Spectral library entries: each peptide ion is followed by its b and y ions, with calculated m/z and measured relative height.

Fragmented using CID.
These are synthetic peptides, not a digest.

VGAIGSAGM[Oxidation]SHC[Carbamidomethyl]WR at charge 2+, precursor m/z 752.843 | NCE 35
Masse 228.134 Int. 55 "b3"
Masse 341.218 Int. 68 "b4"
Masse 361.198 Int. 146 "y2"
Masse 398.240 Int. 35 "b5"
Masse 475.192 Int. 21 "y7^2"
Masse 485.272 Int. 26 "b6"
Masse 510.711 Int. 37 "y8^2"
Masse 521.229 Int. 359 "y3"
Masse 554.227 Int. 110 "y9^2"
Masse 556.309 Int. 60 "b7"
Masse 572.747 Int. 25 "b12^2"
Masse 582.737 Int. 577 "y10^2"
Masse 613.330 Int. 46 "b8"
Masse 639.279 Int. 1000 "y11^2"
Masse 658.288 Int. 221 "y4"
Masse 665.787 Int. 40 "b13^2"
Masse 674.798 Int. 310 "y12^2"
Masse 703.309 Int. 232 "y13^2"
Masse 745.320 Int. 639 "y5"
Masse 760.366 Int. 17 "b9"
Masse 847.398 Int. 40 "b10"
Masse 892.355 Int. 98 "y6"
Masse 949.377 Int. 529 "y7"
Masse 984.457 Int. 201 "b11"
Masse 1020.414 Int. 243 "y8"
Masse 1107.446 Int. 217 "y9"
Masse 1144.487 Int. 122 "b12"
Masse 1164.467 Int. 530 "y10"
Masse 1277.551 Int. 18 "y11"
Masse 1330.567 Int. 85 "b13"
Masse 1348.589 Int. 10 "y12"
Masse 1405.610 Int. 5 "y13"

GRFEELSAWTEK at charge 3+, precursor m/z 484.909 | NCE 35
Masse 138.581 Int. 1 "y2^2"
Masse 147.113 Int. 16 "y1"
Masse 181.103 Int. 1 "b3^2"
Masse 189.105 Int. 1 "y3^2"
Masse 214.130 Int. 14 "b2"
Masse 245.624 Int. 9 "b4^2"
Masse 276.155 Int. 38 "y2"
Masse 282.145 Int. 83 "y4^2"
Masse 310.145 Int. 60 "b5^2"
Masse 317.663 Int. 146 "y5^2"
Masse 361.179 Int. 586 "y6^2"
Masse 361.198 Int. 586 "b3"
Masse 366.687 Int. 1000 "b6^2"
Masse 377.203 Int. 195 "y3"
Masse 410.203 Int. 704 "b7^2"
Masse 417.721 Int. 197 "y7^2"
Masse 445.722 Int. 578 "b8^2"
Masse 490.241 Int. 90 "b4"
Masse 538.762 Int. 100 "b9^2"
Masse 563.282 Int. 821 "y4"
Masse 589.285 Int. 64 "b10^2"
Masse 619.283 Int. 277 "b5"
Masse 620.298 Int. 89 "y10^2"
Masse 634.320 Int. 485 "y5"
Masse 653.807 Int. 129 "b11^2"
Masse 698.349 Int. 10 "y11^2"
Masse 721.352 Int. 840 "y6"
Masse 732.367 Int. 319 "b6"
Masse 819.400 Int. 69 "b7"
Masse 834.436 Int. 39 "y7"
Masse 890.437 Int. 41 "b8"
Masse 963.478 Int. 5 "y8"
Masse 1076.516 Int. 1 "b9"

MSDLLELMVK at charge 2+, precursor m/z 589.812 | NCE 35
Masse 219.080 Int. 147 "b2"
Masse 246.181 Int. 134 "y2"
Masse 310.178 Int. 19 "y5^2"
Masse 334.107 Int. 352 "b3"
Masse 366.720 Int. 8 "y6^2"
Masse 377.222 Int. 293 "y3"
Masse 423.262 Int. 34 "y7^2"
Masse 447.191 Int. 254 "b4"
Masse 480.775 Int. 67 "y8^2"
Masse 490.306 Int. 347 "y4"
Masse 524.291 Int. 66 "y9^2"
Masse 560.275 Int. 402 "b5"
Masse 619.348 Int. 830 "y5"
Masse 689.317 Int. 196 "b6"
Masse 732.432 Int. 1000 "y6"
Masse 802.401 Int. 238 "b7"
Masse 845.516 Int. 308 "y7"
Masse 933.442 Int. 204 "b8"
Masse 960.543 Int. 717 "y8"
Masse 1032.510 Int. 286 "b9"
Masse 1047.575 Int. 498 "y9"

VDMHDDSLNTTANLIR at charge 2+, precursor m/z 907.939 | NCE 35
Masse 288.203 Int. 36 "y2"
Masse 346.143 Int. 1 "b3"
Masse 401.287 Int. 71 "y3"
Masse 451.756 Int. 3 "y8^2"
Masse 457.190 Int. 5 "b8^2"
Masse 483.202 Int. 129 "b4"
Masse 508.298 Int. 4 "y9^2"
Masse 514.211 Int. 5 "b9^2"
Masse 515.330 Int. 166 "y4"
Masse 586.367 Int. 264 "y5"
Masse 598.229 Int. 231 "b5"
Masse 609.328 Int. 3 "y11^2"
Masse 615.259 Int. 16 "b11^2"
Masse 650.777 Int. 1 "b12^2"
Masse 687.415 Int. 330 "y6"
Masse 707.799 Int. 9 "b13^2"
Masse 713.256 Int. 323 "b6"
Masse 735.371 Int. 1000 "y13^2"
Masse 764.341 Int. 25 "b14^2"
Masse 788.462 Int. 351 "y7"
Masse 800.288 Int. 151 "b7"
Masse 820.883 Int. 7 "b15^2"
Masse 858.404 Int. 205 "y15^2"
Masse 902.505 Int. 305 "y8"
Masse 913.372 Int. 40 "b8"
Masse 1015.589 Int. 300 "y9"
Masse 1027.415 Int. 183 "b9"
Masse 1102.621 Int. 513 "y10"
Masse 1128.463 Int. 116 "b10"
Masse 1217.648 Int. 549 "y11"
Masse 1229.510 Int. 52 "b11"
Masse 1300.547 Int. 91 "b12"
Masse 1332.675 Int. 800 "y12"
Masse 1414.590 Int. 59 "b13"
Masse 1469.734 Int. 51 "y13"
Masse 1527.674 Int. 78 "b14"
Masse 1600.775 Int. 10 "y14"
Masse 1640.758 Int. 162 "b15"
Masse 1715.802 Int. 1 "y15"